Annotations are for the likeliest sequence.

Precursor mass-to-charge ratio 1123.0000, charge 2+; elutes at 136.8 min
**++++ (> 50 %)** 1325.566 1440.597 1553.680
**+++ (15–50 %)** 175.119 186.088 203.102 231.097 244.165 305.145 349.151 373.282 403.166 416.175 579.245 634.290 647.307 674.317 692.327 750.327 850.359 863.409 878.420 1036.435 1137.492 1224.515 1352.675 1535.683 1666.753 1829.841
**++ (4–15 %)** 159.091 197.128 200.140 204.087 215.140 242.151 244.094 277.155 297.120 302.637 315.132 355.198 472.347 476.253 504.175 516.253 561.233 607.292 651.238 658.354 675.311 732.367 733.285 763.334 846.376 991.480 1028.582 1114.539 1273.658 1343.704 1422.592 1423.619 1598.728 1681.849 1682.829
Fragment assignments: imm W at 159.091; internal GQ at 186.088; a(2) at 203.102; b(2) at 231.097; y(2) at 244.165; internal YL at 277.155; internal EGQ-H2O at 297.120; internal EGQ at 315.132; internal GQY at 349.151; y(3)-H2O at 355.198; b(4) at 416.175; b(5)-H2O at 561.233; b(5) at 579.245; y(5) at 634.290; b(6)-H2O at 674.317; b(6)-NH3 at 675.311; b(6) at 692.327; y(6) at 763.334; y(7) at 850.359; y(8) at 1036.435; y(9) at 1137.492; y(10) at 1224.515; y(11) at 1325.566; y(12)-H2O at 1422.592; y(12) at 1440.597; y(13)-H2O at 1535.683; y(13) at 1553.680; y(14) at 1666.753; y(15) at 1829.841
Putative IDs: {"TEGQYLLDTSTWSEC(+57.02)TEPK": "very high, 99%"}
Formula: C96H145N23O37S
Mass error: -1.7 ppm
Share of listed intensity explained: 67%
Source protein: Transmembrane 4 L6 family member 1 (TM4SF1, P30408)
Location: 135-153
Organism: Homo sapiens
Observed mass: 2243.985 Da
Residues whose order the peaks leave open: T1-E2, G3-Q4, C15-E17, P18-K19

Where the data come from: Organism(s): Homo sapiens. Sample details: strain: OVISE; material: cultured cells; genotype: ARID1A mutant with tet-inducible wild-type ARID1A; treatment: vehicle (DMSO); time: 96 h; medium: RPMI 1640 with 10% fetal calf serum. Which fragmentation method? HCD.